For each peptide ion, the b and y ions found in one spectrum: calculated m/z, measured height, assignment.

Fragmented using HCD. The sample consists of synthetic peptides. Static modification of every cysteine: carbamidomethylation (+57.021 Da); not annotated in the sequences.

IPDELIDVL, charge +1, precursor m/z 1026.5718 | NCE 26
• [231.170, 3] <y_2>
• [326.171, 3] <b_3>
• [455.214, 55] <b_4>
• [568.298, 100] <b_5>
• [681.382, 43] <b_6>
• [796.409, 92] <b_7>
• [895.477, 89] <b_8>
• [913.488, 11] <y_8>

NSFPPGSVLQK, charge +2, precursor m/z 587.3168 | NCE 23
• [147.113, 1] <y_1>
• [202.082, 10] <b_2>
• [275.171, 1] <y_2>
• [349.151, 39] <b_3>
• [364.719, 1] <y_7(2+)>
• [388.255, 1] <y_3>
• [413.245, 41] <y_8(2+)>
• [446.203, 3] <b_4>
• [486.779, 20] <y_9(2+)>
• [728.430, 14] <y_7>
• [825.483, 100] <y_8>
• [972.551, 6] <y_9>
• [1027.521, 1] <b_10>

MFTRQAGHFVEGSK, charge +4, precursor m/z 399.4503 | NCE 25
• [147.113, 4] <y_1>
• [234.145, 1] <y_2>
• [260.142, 1] <y_5(2+)>
• [268.636, 1] <b_4(2+)>
• [279.116, 1] <b_2>
• [291.166, 5] <y_3>
• [310.485, 1] <b_8(3+)>
• [333.676, 1] <y_6(2+)>
• [359.508, 1] <b_9(3+)>
• [402.206, 5] <y_7(2+)>
• [405.879, 1] <y_11(3+)>
• [420.209, 8] <y_4>
• [430.717, 1] <y_8(2+)>
• [439.562, 31] <y_12(3+)>
• [465.224, 3] <b_8(2+)>
• [466.235, 1] <y_9(2+)>
• [488.585, 100] <y_13(3+)>
• [519.277, 8] <y_5>
• [530.265, 1] <y_10(2+)>
• [536.265, 1] <b_4>
• [538.758, 1] <b_9(2+)>
• [588.293, 1] <b_10(2+)>
• [608.315, 1] <y_11(2+)>
• [652.814, 1] <b_11(2+)>
• [658.839, 1] <y_12(2+)>
• [664.324, 1] <b_5>
• [666.346, 9] <y_6>
• [681.325, 1] <b_12(2+)>
• [792.382, 1] <b_7>
• [803.405, 1] <y_7>
• [860.426, 1] <y_8>
• [929.441, 1] <b_8>

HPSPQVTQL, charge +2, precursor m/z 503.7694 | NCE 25
• [132.102, 21] <y_1>
• [235.119, 18] <b_2>
• [260.160, 29] <y_2>
• [274.135, 21] <b_5(2+)>
• [322.151, 6] <b_3>
• [323.669, 20] <b_6(2+)>
• [361.208, 24] <y_3>
• [374.193, 39] <b_7(2+)>
• [438.222, 7] <b_8(2+)>
• [547.262, 60] <b_5>
• [646.331, 100] <b_6>
• [747.378, 44] <b_7>
• [875.437, 38] <b_8>

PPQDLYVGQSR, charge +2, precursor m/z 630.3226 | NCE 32
• [175.119, 9] <y_1>
• [195.113, 8] <b_2>
• [262.151, 5] <y_2>
• [323.171, 8] <b_3>
• [355.185, 1] <y_6(2+)>
• [390.210, 3] <y_3>
• [411.727, 1] <y_7(2+)>
• [438.198, 26] <b_4>
• [447.231, 38] <y_4>
• [533.270, 4] <y_9(2+)>
• [546.299, 35] <y_5>
• [551.282, 8] <b_5>
• [581.796, 100] <y_10(2+)>
• [709.363, 45] <y_6>
• [714.346, 6] <b_6>
• [813.414, 5] <b_7>
• [822.447, 37] <y_7>
• [870.436, 1] <b_8>
• [937.474, 52] <y_8>
• [998.494, 1] <b_9>
• [1065.532, 28] <y_9>
• [1085.526, 1] <b_10>
• [1162.585, 30] <y_10>

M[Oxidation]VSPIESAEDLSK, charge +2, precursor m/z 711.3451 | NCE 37
• [147.113, 9] <y_1>
• [234.145, 21] <y_2>
• [247.111, 100] <b_2>
• [334.143, 52] <b_3>
• [347.229, 16] <y_3>
• [431.196, 1] <b_4>
• [462.256, 20] <y_4>
• [544.280, 1] <b_5>
• [544.777, 7] <y_10(2+)>
• [588.293, 1] <y_11(2+)>
• [591.298, 15] <y_5>
• [662.336, 13] <y_6>
• [673.323, 1] <b_6>
• [749.368, 30] <y_7>
• [760.355, 1] <b_7>
• [878.410, 33] <y_8>
• [991.494, 12] <y_9>
• [1088.547, 38] <y_10>
• [1175.579, 20] <y_11>
• [1274.647, 1] <y_12>

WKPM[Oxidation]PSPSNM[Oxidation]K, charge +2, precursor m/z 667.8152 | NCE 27
• [147.113, 2] <y_1>
• [294.148, 3] <y_2>
• [315.182, 38] <b_2>
• [388.684, 1] <y_7(2+)>
• [408.191, 1] <y_3>
• [462.202, 2] <y_8(2+)>
• [510.728, 100] <y_9(2+)>
• [521.245, 1] <b_9(2+)>
• [559.270, 4] <b_4>
• [574.776, 11] <y_10(2+)>
• [592.276, 7] <y_5>
• [594.762, 1] <b_10(2+)>
• [679.308, 1] <y_6>
• [743.354, 2] <b_6>
• [776.361, 33] <y_7>
• [923.396, 2] <y_8>
• [1020.449, 92] <y_9>
• [1041.482, 2] <b_9>
• [1188.518, 1] <b_10>

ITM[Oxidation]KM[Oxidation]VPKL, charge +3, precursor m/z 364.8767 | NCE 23
• [132.102, 4] <y_1>
• [179.128, 1] <y_3(2+)>
• [215.139, 5] <b_2>
• [260.197, 3] <y_2>
• [302.180, 1] <y_5(2+)>
• [319.156, 1] <b_5(2+)>
• [357.250, 16] <y_3>
• [366.228, 2] <y_6(2+)>
• [368.690, 1] <b_6(2+)>
• [439.746, 17] <y_7(2+)>
• [456.318, 3] <y_4>
• [481.264, 10] <b_8(2+)>
• [490.269, 100] <b_4>
• [603.353, 2] <y_5>
• [637.305, 1] <b_5>
• [731.448, 6] <y_6>
• [736.373, 1] <b_6>